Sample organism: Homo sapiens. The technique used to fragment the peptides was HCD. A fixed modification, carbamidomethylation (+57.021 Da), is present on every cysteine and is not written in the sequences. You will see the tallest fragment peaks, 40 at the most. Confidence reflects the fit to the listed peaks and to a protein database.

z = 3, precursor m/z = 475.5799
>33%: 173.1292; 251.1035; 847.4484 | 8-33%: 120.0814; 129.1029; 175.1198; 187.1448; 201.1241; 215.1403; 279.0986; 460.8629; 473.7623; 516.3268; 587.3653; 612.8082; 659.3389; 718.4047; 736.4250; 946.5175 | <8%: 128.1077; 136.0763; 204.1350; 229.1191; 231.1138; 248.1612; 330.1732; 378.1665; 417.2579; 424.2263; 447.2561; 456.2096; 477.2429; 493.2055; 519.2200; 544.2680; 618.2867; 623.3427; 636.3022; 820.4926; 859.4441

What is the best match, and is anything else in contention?
SIDYVEMAVNKR, probability 0.99

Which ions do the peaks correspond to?
136.0763 (immonium Y), 173.1292 (a2), 175.1198 (y1), 201.1241 (b2), 229.1191 (int ID), 251.1035 (int DY-CO), 279.0986 (int DY), 378.1665 (int DYV), 417.2579 (y3), 424.2263 (y7^2), 473.7623 (y8^2), 516.3268 (y4), 587.3653 (y5), 612.8082 (y10^2), 718.4047 (y6), 847.4484 (y7), 946.5175 (y8)

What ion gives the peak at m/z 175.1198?
At m/z 175.1198 the ion is y1, which denotes the last residue (R), charge 1+.

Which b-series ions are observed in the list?
b2.

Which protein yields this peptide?
Cytosolic 10-formyltetrahydrofolate dehydrogenase (ALDH1L1, O75891), residues 405 to 416.

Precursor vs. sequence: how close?
Calculation gives m/z 475.5783, hence an error of +3.4 ppm.